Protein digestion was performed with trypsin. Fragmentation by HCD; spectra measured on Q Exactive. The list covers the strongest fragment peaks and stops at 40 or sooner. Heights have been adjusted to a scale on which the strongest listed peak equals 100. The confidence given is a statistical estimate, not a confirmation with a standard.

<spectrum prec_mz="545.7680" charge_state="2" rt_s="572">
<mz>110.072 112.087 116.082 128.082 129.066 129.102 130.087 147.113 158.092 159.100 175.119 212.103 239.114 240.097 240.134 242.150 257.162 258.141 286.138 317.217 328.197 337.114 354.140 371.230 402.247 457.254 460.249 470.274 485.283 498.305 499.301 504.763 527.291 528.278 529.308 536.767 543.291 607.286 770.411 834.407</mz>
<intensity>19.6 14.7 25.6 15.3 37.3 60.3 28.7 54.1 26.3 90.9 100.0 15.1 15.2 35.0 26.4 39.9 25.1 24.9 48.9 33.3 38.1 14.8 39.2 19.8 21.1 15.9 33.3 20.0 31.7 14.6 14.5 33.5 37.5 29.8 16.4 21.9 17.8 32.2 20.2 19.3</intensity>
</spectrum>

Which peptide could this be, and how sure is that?
1. QQNLM[+15.9949]NAQK	very high

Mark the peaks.
129.102 -> y1-H2O; 147.113 -> y1; 354.140 -> b3-NH3; 328.197 -> y3-H2O; 240.097 -> b2-NH3; 460.249 -> y4; 607.286 -> y5; 130.087 -> y1-NH3; 257.162 -> y2-H2O; 258.141 -> y2-NH3; 536.767 -> parent-H2O++; 770.411 -> y7-CH4SO; 834.407 -> y7; 543.291 -> y5-CH4SO; 239.114 -> b2-H2O

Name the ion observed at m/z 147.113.
The annotation at m/z 147.113 is y1, which stands for the last residue (K), charge 1+.

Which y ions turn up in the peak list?
y1, y4, y5 and y7.

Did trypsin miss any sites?
No.

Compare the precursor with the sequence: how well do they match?
The calculated m/z comes out at 545.7691, for an error of -2.1 ppm.